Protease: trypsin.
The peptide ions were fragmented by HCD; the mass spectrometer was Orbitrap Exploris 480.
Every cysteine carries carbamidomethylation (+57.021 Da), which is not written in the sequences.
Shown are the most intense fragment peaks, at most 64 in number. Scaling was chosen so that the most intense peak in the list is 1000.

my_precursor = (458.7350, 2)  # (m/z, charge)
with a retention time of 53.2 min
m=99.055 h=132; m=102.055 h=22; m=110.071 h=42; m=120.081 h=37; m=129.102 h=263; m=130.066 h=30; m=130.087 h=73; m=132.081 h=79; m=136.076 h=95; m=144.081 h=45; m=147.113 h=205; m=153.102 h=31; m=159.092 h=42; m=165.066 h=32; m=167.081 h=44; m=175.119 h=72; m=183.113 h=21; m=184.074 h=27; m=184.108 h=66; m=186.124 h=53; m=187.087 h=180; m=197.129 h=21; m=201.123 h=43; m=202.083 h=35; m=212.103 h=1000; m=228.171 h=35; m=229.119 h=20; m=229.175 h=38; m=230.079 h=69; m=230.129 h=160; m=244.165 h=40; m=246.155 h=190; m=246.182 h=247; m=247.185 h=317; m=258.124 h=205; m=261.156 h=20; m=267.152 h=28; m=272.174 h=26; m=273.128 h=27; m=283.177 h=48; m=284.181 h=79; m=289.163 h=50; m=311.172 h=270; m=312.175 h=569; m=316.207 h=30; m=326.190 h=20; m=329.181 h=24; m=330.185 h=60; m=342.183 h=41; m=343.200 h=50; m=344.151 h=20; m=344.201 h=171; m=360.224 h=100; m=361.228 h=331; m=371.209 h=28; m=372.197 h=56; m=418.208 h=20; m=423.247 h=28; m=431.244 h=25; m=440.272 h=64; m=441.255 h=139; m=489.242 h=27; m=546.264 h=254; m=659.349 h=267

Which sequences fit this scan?
AWLGAGDAR
Estimated confidence: high, 99%

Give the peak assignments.
immonium W (159.092) | y1 (175.119) | a2 (230.129) | y2 (246.155) | b2 (258.124) | b3 (371.209) | y4 (418.208) | y5 (489.242) | y6 (546.264) | y7 (659.349)

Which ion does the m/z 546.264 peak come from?
The peak at m/z 546.264 is assigned to y6, which represents the last 6 residues (GAGDAR), charge 1+.